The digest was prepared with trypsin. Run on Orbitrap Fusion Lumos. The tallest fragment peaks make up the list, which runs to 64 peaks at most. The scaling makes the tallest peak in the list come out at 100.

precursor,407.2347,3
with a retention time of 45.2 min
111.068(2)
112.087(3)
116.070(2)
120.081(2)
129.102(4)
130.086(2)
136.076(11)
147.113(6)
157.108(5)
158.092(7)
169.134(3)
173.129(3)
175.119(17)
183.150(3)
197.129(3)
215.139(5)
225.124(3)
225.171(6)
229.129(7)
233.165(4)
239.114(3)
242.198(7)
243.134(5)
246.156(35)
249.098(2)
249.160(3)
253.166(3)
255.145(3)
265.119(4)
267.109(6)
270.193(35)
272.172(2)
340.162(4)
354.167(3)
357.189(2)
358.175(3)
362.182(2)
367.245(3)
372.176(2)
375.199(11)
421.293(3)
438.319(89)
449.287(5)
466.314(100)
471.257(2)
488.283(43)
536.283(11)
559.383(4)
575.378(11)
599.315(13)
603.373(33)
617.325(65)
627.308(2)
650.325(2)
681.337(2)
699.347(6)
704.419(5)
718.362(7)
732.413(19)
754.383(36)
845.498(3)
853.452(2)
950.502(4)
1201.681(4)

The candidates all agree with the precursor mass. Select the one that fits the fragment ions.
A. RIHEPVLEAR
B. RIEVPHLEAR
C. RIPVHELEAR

C, sequence RIPVHELEAR. Ion matches (b and y): 8 for A, 8 for B and 14 for C.

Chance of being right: 99%
Labelled peaks: 175.12 is y1, 246.16 is y2, 375.20 is y3, 488.28 is y4, 617.33 is y5, 754.38 is y6, 853.45 is y7, 950.50 is y8, 270.19 is b2, 367.25 is b3, 466.31 is b4, 603.37 is b5, 732.41 is b6, 845.50 is b7, 157.11 is y1-H2O, 158.09 is y1-NH3, 229.13 is y2-NH3, 357.19 is y3-H2O, 358.18 is y3-NH3, 471.26 is y4-NH3, 599.32 is y5-H2O, 253.17 is b2-NH3, 449.29 is b4-NH3, 242.20 is a2, 438.32 is a4, 575.38 is a5, 704.42 is a6, 169.13 is int. PV-CO, 197.13 is int. PV, 215.14 is int. EL-CO, 225.12 is int. EL-H2O, 239.11 is int. HE-CO, 243.13 is int. EL, 249.10 is int. HE-H2O, 267.11 is int. HE, 354.17 is int. ELE-H2O, 372.18 is int. ELE, 112.09 is R-NH3 immonium